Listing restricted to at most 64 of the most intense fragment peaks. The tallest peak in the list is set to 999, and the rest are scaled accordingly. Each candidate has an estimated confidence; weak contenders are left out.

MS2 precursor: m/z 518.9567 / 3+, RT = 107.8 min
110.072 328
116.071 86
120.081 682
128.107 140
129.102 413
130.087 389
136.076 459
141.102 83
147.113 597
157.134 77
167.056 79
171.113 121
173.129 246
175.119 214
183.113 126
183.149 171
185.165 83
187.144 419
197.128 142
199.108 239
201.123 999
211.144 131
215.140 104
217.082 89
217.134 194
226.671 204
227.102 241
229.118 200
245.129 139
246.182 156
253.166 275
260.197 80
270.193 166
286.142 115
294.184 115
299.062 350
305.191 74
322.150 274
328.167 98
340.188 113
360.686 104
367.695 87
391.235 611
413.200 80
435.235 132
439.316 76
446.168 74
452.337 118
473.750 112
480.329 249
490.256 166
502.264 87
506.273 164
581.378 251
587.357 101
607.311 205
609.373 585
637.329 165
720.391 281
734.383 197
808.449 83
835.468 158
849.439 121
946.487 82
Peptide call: LRPLEPELSEPFK
Assignment confidence: high, 99%
Formula: C72H115N17O21
Calculated monoisotopic mass: 1553.8453 Da
Error: +1.9 ppm
Bond coverage: 9 of 12
Taxon: Caenorhabditis elegans
Observed mass: 1553.848 Da
Annotation:
110.072 328 unknown
116.071 86 unknown
120.081 682 immonium F
128.107 140 unknown
129.102 413 y1-H2O
130.087 389 y1-NH3
136.076 459 unknown
141.102 83 unknown
147.113 597 y1
157.134 77 unknown
167.056 79 unknown
171.113 121 unknown
173.129 246 unknown
175.119 214 b3-H2O^2
183.113 126 unknown
183.149 171 unknown
185.165 83 unknown
187.144 419 unknown
197.128 142 unknown
199.108 239 unknown
201.123 999 unknown
211.144 131 unknown
215.140 104 unknown
217.082 89 unknown
217.134 194 unknown
226.671 204 unknown
227.102 241 unknown
229.118 200 unknown
245.129 139 unknown
246.182 156 unknown
253.166 275 b2-NH3
260.197 80 unknown
270.193 166 b2
286.142 115 unknown
294.184 115 y2
299.062 350 unknown
305.191 74 b5^2
322.150 274 unknown
328.167 98 unknown
340.188 113 internal-PLE
360.686 104 unknown
367.695 87 unknown
391.235 611 y3
413.200 80 unknown
435.235 132 unknown
439.316 76 unknown
446.168 74 unknown
452.337 118 a4
473.750 112 y8^2
480.329 249 b4
490.256 166 unknown
502.264 87 y4-H2O
506.273 164 unknown
581.378 251 a5
587.357 101 unknown
607.311 205 y5
609.373 585 b5
637.329 165 unknown
720.391 281 y6
734.383 197 unknown
808.449 83 unknown
835.468 158 b7
849.439 121 y7
946.487 82 y8

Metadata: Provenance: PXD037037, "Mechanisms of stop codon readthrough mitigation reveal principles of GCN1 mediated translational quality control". Organisms in this study: Caenorhabditis elegans and Homo sapiens. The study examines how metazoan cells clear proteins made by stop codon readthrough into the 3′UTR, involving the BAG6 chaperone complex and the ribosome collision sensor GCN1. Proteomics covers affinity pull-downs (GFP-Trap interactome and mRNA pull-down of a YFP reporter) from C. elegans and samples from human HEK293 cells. The digestion used trypsin. The instrument was Q Exactive HF, and the fragmentation method was HCD.